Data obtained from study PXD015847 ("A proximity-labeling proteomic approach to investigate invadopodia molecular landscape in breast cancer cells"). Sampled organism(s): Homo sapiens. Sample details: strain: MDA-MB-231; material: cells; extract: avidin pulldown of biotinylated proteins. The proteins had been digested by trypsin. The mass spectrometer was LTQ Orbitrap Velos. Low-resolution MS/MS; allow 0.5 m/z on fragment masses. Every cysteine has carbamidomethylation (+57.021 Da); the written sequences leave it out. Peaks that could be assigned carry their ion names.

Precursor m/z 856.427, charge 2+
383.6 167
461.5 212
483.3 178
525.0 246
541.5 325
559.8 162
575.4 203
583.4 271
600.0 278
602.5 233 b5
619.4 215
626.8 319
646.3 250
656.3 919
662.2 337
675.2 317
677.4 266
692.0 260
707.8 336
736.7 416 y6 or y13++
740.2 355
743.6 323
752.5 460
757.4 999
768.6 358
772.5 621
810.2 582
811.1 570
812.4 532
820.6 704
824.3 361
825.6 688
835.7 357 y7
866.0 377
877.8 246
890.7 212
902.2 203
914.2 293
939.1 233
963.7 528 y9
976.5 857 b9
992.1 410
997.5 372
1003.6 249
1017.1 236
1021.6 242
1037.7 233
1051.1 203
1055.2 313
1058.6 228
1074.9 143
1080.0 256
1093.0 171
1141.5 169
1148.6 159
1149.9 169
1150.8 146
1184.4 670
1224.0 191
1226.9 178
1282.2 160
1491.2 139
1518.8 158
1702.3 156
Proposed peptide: [-17.0265]-QEFDVFGAVPFFAVR (prob. 0.90)
Calculated mass: 1710.8406 Da | Explained intensity: 11% | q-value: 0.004 | Order taken from the database: Q1-V5, G7-A8, P10-R15